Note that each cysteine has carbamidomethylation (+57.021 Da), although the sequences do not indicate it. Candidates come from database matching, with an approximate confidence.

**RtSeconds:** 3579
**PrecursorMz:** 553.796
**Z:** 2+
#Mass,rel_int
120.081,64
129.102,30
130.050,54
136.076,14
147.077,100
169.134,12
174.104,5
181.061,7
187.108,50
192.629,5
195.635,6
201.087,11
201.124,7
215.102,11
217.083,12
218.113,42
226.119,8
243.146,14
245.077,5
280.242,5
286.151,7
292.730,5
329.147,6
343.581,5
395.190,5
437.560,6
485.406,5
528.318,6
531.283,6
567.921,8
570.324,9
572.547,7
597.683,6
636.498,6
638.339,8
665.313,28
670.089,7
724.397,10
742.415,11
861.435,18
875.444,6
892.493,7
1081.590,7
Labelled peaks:
- 147.077: y1
- 218.113: y2
- 892.493: y8
- 215.102: b2
- 329.147: b3
- 570.324: b5
- 742.415: b7
- 130.050: y1-NH3
- 201.087: y2-NH3
- 724.397: b7-H2O
- 187.108: a2
- 243.146: internal-NK
- 120.081: immonium F
Potential peptides:
1. DVNKLATFAQ (99%)
Modified residues: none
Calculated mass: 1105.5768 Da
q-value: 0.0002
Source protein: Dynactin subunit 1 (LOC113492373, A0A7E5VBP3)
Location: 915-924
Protein's organism: Trichoplusia ni
Order not shown by the fragments: D1-V2, K4-L5, A6-T7

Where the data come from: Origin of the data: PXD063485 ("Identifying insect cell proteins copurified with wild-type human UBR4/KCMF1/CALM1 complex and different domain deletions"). The sample is from Trichoplusia ni. Experimental condition: strain: High Five cells; material: purified recombinant human UBR4/KCMF1/CALM1 complex with copurified insect proteins; extract: HisTrap affinity and size-exclusion purification. Protein digestion was performed with Asp-N. Which instrument and fragmentation? Orbitrap Exploris 480 and HCD.